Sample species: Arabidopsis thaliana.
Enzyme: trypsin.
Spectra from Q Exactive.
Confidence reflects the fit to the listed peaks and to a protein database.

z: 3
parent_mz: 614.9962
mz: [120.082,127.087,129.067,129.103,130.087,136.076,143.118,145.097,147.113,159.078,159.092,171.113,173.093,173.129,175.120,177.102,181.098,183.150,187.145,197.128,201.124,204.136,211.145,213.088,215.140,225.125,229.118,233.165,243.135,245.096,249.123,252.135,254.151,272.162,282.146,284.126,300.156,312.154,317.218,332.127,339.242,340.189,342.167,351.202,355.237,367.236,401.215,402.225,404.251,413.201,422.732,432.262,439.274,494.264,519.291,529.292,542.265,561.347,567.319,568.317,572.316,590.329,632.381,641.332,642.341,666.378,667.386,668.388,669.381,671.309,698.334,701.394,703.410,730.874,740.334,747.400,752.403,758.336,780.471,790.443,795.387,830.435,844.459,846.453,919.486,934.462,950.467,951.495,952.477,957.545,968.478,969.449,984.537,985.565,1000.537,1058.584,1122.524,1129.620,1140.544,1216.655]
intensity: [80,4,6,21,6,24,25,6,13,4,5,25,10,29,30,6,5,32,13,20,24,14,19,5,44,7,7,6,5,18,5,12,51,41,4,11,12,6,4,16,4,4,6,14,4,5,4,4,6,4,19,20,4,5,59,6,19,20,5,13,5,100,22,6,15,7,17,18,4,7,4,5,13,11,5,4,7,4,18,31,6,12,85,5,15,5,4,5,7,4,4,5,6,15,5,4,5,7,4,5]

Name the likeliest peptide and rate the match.
ATPLPM[Oxidation]SPLESLASSAVR, 0.99

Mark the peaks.
mz,ion
145.097,a2
173.093,b2
175.120,y1
252.135,b3-H2O
254.151,internal-SLA-H2O
272.162,internal-SLA
332.127,internal-PM[Oxidation]S
340.189,internal-PLE
432.262,y4
519.291,y5
542.265,internal-PLPM[Oxidation]S
572.316,y6-H2O
590.329,y6
671.309,internal-PM[Oxidation]SPLE
703.410,y7
730.874,y14²⁺
747.400,b8-CH4SO
790.443,y8
919.486,y9
1129.620,y11
1140.544,b11
1216.655,y12

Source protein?
Pyruvate kinase (MAH20.13, Q9FNN1), residues 371 to 388.

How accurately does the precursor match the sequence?
Calculation gives m/z 614.9925, hence an error of +6.0 ppm.